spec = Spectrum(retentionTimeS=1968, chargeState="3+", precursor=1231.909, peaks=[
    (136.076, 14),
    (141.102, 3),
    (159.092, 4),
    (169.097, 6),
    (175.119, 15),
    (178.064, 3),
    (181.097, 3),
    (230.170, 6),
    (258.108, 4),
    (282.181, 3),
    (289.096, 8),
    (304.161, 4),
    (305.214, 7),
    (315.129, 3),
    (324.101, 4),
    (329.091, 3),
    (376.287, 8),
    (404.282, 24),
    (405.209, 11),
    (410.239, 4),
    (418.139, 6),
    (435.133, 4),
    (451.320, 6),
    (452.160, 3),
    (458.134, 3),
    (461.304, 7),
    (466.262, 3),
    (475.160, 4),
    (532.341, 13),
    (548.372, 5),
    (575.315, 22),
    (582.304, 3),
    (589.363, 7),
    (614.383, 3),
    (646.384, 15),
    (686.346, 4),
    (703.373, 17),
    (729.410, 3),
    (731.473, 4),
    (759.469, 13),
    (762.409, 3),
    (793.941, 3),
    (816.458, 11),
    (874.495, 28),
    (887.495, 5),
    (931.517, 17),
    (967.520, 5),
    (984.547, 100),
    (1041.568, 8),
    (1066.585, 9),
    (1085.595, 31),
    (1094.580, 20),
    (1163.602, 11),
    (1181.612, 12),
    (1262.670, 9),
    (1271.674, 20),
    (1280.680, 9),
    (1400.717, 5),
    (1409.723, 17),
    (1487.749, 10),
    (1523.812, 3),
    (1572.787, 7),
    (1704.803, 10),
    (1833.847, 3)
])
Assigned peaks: 136.076 [immonium Y], 141.102 [int. PA-CO], 159.092 [immonium W], 169.097 [int. PA], 175.119 [y1], 258.108 [int. QE], 282.181 [int. PAL], 289.096 [int. C[Carbamidomethyl]Q], 304.161 [y2], 305.214 [intact tag], 315.129 [int. QEG], 324.101 [int. YC[Carbamidomethyl]], 376.287 [a1], 404.282 [b1], 405.209 [y3], 410.239 [int. PALQ], 418.139 [int. C[Carbamidomethyl]QE], 452.160 [int. YC[Carbamidomethyl]Q], 461.304 [b2], 475.160 [int. C[Carbamidomethyl]QEG], 532.341 [b3], 575.315 [y5], 589.363 [b4], 646.384 [b5], 686.346 [y6-NH3], 703.373 [y6], 731.473 [a6], 759.469 [b6], 816.458 [y7], 874.495 [b7], 887.495 [y8], 931.517 [b8], 967.520 [y9-NH3], 984.547 [y9], 1066.585 [a9], 1085.595 [y10], 1094.580 [b9], 1163.602 [b10-H2O], 1181.612 [b10], 1262.670 [b11-H2O], 1271.674 [y11], 1280.680 [b11], 1400.717 [y12], 1409.723 [b12], 1487.749 [y13], 1572.787 [b13], 1704.803 [y15], 1833.847 [y16]
Call: [TMTpro]-VGAGGLDGYSVEYC[Carbamidomethyl]QEGC[Carbamidomethyl]SEWTPALQGLTER, high, 99%
Modifications: a TMTpro tag on the N-terminus, carbamidomethylation on C14 and carbamidomethylation on C18; Molecular formula: C152[13C]7H242N40[15N]2O55S2; Calculated mass: 3692.7048 Da; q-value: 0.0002; Organism: Mus musculus; Residues whose order the peaks leave open: C14-Q15, G17-C18, G27-L28

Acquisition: Source organism: Mus musculus. Digest: trypsin. Mass spectrometer: Q Exactive HF.